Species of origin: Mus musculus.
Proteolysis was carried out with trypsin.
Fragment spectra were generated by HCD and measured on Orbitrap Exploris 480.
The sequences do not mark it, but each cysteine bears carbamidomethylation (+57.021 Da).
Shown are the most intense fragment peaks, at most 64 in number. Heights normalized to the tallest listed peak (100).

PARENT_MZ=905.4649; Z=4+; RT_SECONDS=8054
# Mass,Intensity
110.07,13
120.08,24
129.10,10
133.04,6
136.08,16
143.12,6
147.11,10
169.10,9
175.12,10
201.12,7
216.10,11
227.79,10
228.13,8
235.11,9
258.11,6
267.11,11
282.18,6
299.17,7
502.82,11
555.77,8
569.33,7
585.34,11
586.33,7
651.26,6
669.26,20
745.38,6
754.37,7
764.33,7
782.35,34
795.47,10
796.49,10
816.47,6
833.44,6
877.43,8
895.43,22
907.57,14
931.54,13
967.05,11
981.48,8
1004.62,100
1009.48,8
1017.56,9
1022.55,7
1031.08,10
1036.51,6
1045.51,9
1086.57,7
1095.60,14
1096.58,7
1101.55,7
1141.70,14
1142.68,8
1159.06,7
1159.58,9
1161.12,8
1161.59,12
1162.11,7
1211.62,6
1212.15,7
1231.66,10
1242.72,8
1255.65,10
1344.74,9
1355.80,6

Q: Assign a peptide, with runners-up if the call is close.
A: EHAMEALLNTSTMEQATEYLLTHPPPIIGGVVR (0.99)

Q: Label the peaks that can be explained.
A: 110.07 (immonium H), 136.08 (immonium Y), 175.12 (y1), 216.10 (int. NT), 228.13 (int. LN), 258.11 (int. EQ), 267.11 (b2), 502.82 (y10^2), 555.77 (b10^2), 651.26 (b6-H2O), 669.26 (b6), 764.33 (b7-H2O), 782.35 (b7), 816.47 (y15^2), 877.43 (b8-H2O), 895.43 (b8), 907.57 (y9), 931.54 (y17^2), 967.05 (y18^2), 981.48 (a9), 1004.62 (y10), 1009.48 (b9), 1022.55 (y19-NH3^2), 1031.08 (y19^2), 1095.60 (y20^2), 1141.70 (y11), 1161.12 (y21^2), 1242.72 (y12), 1355.80 (y13)

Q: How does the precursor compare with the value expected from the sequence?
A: m/z calculated: 905.4628. Resulting error: +2.3 ppm.